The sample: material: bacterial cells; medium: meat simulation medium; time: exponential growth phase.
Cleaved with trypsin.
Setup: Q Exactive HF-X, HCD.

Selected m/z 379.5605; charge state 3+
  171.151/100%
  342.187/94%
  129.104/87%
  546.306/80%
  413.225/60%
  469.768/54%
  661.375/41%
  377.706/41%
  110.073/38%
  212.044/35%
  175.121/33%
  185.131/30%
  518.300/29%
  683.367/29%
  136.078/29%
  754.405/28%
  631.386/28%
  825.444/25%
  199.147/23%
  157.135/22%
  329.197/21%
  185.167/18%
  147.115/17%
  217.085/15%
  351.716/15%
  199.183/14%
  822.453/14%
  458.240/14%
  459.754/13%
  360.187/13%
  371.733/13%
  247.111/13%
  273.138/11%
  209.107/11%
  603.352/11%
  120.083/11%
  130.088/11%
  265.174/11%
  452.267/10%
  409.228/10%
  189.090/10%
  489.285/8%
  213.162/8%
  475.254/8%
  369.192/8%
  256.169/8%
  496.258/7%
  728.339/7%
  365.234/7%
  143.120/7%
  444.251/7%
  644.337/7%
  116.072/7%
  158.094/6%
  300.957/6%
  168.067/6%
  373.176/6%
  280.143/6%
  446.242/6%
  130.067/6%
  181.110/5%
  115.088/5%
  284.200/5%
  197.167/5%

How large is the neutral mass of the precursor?
1135.660 Da, from (m/z − 1.00728) × 3.

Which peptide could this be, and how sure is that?
VVIAAHGNSLR
Confidence: 99%
Competing matches: -

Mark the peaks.
110.073 Imm-H, 157.135 int. IA-CO, 158.094 y1-NH3, 171.151 a2, 175.121 y1, 181.110 int. AH-CO, 185.131 int. IA, 185.167 int. VI-CO, 199.147 b2, 209.107 int. AH, 213.162 int. VI, 256.169 int. IAA, 280.143 int. AAH, 284.200 int. VIA, 342.187 y6^2, 369.192 y7-NH3^2, 377.706 y7^2, 413.225 y8^2, 469.768 y9^2, 489.285 y4, 546.306 y5, 683.367 y6, 754.405 y7, 825.444 y8

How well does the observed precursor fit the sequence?
Calc. m/z 379.5560, error +11.8 ppm.

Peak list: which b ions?
b2.